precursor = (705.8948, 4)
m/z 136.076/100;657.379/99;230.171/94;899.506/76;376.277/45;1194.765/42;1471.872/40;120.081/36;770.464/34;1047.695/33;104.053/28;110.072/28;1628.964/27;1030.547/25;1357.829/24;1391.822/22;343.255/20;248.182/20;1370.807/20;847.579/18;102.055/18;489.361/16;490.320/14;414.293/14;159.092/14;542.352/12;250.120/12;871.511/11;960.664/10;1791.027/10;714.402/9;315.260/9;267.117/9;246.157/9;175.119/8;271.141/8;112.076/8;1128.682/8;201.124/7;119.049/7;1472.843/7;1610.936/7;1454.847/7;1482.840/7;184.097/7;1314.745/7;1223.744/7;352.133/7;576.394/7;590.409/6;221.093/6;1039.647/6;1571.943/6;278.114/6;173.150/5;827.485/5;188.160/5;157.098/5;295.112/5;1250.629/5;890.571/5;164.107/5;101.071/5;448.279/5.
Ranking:
- [+229.1629]-IAQDLEMYGVNYFSIK[+229.1629]NK[+229.1629], 0.99
Elemental formula: C121[13C]12H209N26[15N]3O35S | Calculated mass: 2819.5500 Da | Mass error: +0.0 ppm | Cleavages seen: 16 of 17 | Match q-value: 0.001 | Source protein: Moesin (MSN, P26038) | Organism: Homo sapiens | Neutral mass: 2819.550 Da | Order not shown by the fragments: Y8-G9
Peak identities: 136.08 -> imm(Y); 657.38 -> b4+; 230.17 -> cleaved tag; 899.51 -> b6+; 376.28 -> y1+; 1194.77 -> y6+; 1471.87 -> y8+; 120.08 -> imm(F); 770.46 -> b5+; 1047.70 -> y5+; 104.05 -> imm(M); 1030.55 -> b7+; 1357.83 -> y7+; 343.26 -> b1+; 847.58 -> y3+; 102.06 -> imm(E); 490.32 -> y2+; 414.29 -> b2+; 542.35 -> b3+; 250.12 -> internal NY-CO; 871.51 -> a6+; 960.66 -> y4+; 1791.03 -> y11+; 315.26 -> a1+; 267.12 -> internal MY-CO; 271.14 -> internal GVN; 201.12 -> internal SI; 1610.94 -> y10-NH3+; 1454.85 -> y8-NH3+; 352.13 -> internal MYG; 221.09 -> internal YG; 278.11 -> internal NY; 157.10 -> internal GV; 295.11 -> internal MY; 1250.63 -> b9+; 101.07 -> imm(Q)

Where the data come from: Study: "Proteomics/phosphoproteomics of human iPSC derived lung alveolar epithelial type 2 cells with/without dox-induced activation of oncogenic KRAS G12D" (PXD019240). Sample: Homo sapiens. Recorded for this sample: strain: iPSC line with NKX2-1 GFP and SFTPC tdTomato reporters; material: iPSC-derived alveolar epithelial type 2 cells; genotype: doxycycline-inducible KRAS G12D in AAVS1; extract: whole proteome; tmt mix: doxycycline vs vehicle. The proteins were cleaved with trypsin. Measurements were performed with Q Exactive HF-X as the instrument. Fragments with a clear isotope pattern were recalculated as singly charged ions.